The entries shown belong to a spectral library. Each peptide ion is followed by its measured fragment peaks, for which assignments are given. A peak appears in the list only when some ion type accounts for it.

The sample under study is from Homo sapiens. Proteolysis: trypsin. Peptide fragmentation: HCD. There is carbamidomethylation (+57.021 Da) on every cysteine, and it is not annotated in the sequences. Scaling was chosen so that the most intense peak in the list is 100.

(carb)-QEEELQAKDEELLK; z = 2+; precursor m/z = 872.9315
129.102,100 (y(1)-H2O);
130.087,55 (y(1)-NH3);
144.076,38 (a(1));
147.113,100 (y(1));
172.071,82 (b(1));
241.082,43 (internal EE-H2O);
259.093,49 (internal EE);
260.197,54 (y(2));
284.087,27 (b(2)-NH3);
301.114,37 (b(2));
370.125,32 (internal EEE-H2O);
373.282,27 (y(3));
374.119,13 (internal DEE);
388.135,35 (internal EEE);
413.130,36 (b(3)-NH3);
430.156,28 (b(3));
542.172,37 (b(4)-NH3);
559.202,27 (b(4));
593.840,9 (y(10)++);
631.371,16 (y(5));
658.363,12 (y(11)++);
728.386,10 (y(6)-H2O);
746.399,30 (y(6));
945.524,54 (y(8));
1056.555,35 (y(9)-NH3);
1073.577,28 (y(9));
1186.661,13 (y(10));
1315.726,9 (y(11))
Assignment confidence: 99%

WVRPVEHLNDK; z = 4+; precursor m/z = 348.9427
110.072,100 (imm H);
129.103,49 (y(1)-H2O);
130.087,43 (y(1)-NH3);
147.113,43 (y(1));
159.092,62 (imm W);
244.131,10 (y(2)-H2O);
245.138,9 (y(4)++);
262.141,26 (y(2));
311.182,9 (b(5)-NH3++);
313.668,22 (y(5)++);
344.685,47 (parent-NH3++++);
344.935,49 (parent-NH3++++ iso1);
359.156,15 (y(3)-NH3);
369.185,11 (y(6)-H2O++);
376.183,46 (y(3));
402.893,95 (y(10)+++);
444.232,20 (b(7)-NH3++);
452.302,15 (internal VRPV);
489.269,43 (y(4));
626.327,13 (y(5));
750.398,26 (b(6)-NH3)
Assignment confidence: 99%